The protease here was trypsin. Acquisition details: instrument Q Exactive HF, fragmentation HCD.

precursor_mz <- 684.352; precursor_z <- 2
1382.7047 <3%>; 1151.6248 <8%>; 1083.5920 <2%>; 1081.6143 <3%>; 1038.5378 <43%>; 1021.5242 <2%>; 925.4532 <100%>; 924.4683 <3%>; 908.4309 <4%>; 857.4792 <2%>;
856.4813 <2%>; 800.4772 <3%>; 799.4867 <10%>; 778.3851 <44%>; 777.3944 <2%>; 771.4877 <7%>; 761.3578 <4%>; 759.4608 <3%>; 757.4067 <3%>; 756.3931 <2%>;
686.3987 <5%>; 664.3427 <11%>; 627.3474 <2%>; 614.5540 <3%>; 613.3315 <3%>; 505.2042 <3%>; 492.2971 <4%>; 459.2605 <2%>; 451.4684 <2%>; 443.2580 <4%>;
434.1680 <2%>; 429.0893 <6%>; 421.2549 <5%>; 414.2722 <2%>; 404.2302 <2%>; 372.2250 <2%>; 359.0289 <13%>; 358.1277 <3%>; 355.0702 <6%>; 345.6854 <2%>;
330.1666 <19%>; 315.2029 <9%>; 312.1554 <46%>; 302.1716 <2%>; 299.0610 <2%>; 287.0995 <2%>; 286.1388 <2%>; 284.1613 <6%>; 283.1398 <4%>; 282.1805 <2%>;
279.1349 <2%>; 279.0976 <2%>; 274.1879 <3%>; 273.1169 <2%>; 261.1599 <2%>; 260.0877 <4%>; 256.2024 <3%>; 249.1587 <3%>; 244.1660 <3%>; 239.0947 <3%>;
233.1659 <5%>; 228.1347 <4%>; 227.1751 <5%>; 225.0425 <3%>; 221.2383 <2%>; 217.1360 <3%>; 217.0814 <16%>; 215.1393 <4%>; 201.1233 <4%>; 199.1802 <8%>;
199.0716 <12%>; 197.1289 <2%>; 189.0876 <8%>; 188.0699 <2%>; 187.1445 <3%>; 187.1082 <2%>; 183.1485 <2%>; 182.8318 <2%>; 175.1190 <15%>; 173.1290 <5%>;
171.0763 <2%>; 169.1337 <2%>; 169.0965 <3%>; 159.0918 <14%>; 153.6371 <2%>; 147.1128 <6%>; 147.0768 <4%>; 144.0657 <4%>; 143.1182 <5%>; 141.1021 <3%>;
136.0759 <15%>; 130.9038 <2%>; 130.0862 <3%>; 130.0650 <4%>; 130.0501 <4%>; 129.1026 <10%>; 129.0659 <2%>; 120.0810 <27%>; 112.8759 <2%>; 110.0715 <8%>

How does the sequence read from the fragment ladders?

For the precursor at m/z 684.352 in charge state 2+, the neutral mass is 1366.689 Da.

y series, read from the C-terminus, starting from water plus a proton (19.018):
y1 175.1190: +156.1012 = R
y2 274.1879: +99.0689 = V
y3 421.2549: +147.0670 = F
y4 492.2971: +71.0422 = A
y5 664.3427: +172.0456 = D(+57.02)
y6 778.3851: +114.0424 = N
y7 925.4532: +147.0681 = F
y8 1038.5378: +113.0846 = L/I
y9 1151.6248: +113.0870 = L/I
The whole peptide (MH+) lies 216.07 above the last y ion, matching possibly D + T, or E + S

b ions read from the N-terminal end; the starting point is a proton (1.007):
b2 217.0814: +216.0741 = possibly D + T, or E + S
b3 330.1666: +113.0852 = L/I

Putting the steps together: <gap 216.0741>LLFND[Carbamidomethyl]AFVR. This is not a full sequence. L = Leu or Ile.

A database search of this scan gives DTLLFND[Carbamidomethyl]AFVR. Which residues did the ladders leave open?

Gap 216.0741 -> DT (216.075)
Whole peptide: calculated 1366.688 Da, measured 1366.689.

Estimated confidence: strong
Interpreted peaks:
175.1190,y(1)
274.1879,y(2)
421.2549,y(3)
492.2971,y(4)
664.3427,y(5)
778.3851,y(6)
925.4532,y(7)
1038.5378,y(8)
1151.6248,y(9)
217.0814,b(2)
330.1666,b(3)
404.2302,y(3)-NH3
761.3578,y(6)-NH3
908.4309,y(7)-NH3
199.0716,b(2)-H2O
312.1554,b(3)-H2O
189.0876,a(2)
302.1716,a(3)
187.1445,internal TL-CO
197.1289,internal TL-H2O
199.1802,internal LL-CO
215.1393,internal TL
227.1751,internal LL
233.1659,internal LF-CO
261.1599,internal LF
287.0995,internal ND[Carbamidomethyl]
434.1680,internal FND[Carbamidomethyl]
505.2042,internal FND[Carbamidomethyl]A
120.0810,imm(F)